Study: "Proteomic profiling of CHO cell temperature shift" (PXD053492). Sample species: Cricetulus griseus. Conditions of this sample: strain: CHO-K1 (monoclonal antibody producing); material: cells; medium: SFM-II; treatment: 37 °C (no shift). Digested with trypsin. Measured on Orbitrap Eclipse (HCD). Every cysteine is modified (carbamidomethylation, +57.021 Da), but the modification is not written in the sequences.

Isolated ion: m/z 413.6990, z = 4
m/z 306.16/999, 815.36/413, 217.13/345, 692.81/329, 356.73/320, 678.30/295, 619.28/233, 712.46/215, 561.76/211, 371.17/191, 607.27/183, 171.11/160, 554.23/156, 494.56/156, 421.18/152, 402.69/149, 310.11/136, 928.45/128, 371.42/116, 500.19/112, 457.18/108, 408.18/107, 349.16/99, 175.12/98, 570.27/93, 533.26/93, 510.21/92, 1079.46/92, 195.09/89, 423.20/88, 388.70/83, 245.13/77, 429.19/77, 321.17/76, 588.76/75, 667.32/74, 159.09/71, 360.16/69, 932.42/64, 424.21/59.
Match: GLPFDGHIHAWDMR
Reliability: almost certain, 99%
Modified residues: none | Formula: C75H106N22O19S | Precursor mass error: -3.4 ppm
Matched peaks:
* 159.09 = imm W
* 171.11 = b2
* 175.12 = y1
* 195.09 = int(GH)
* 217.13 = int(PF-28)
* 245.13 = int(PF)
* 306.16 = y2
* 310.11 = int(DGH)
* 371.17 = y12^4+
* 371.42 = y12^4+ isotope
* 408.18 = y6^2+
* 421.18 = y3
* 423.20 = int(DGHI)
* 457.18 = int(FDGH)
* 494.56 = y12^3+
* 510.21 = int(HAWD)
* 533.26 = y8^2+
* 554.23 = int(PFDGH)
* 561.76 = y9^2+
* 607.27 = y4
* 619.28 = y10^2+
* 667.32 = int(PFDGHI)
* 678.30 = y5
* 692.81 = y11^2+
* 815.36 = y6
* 928.45 = y7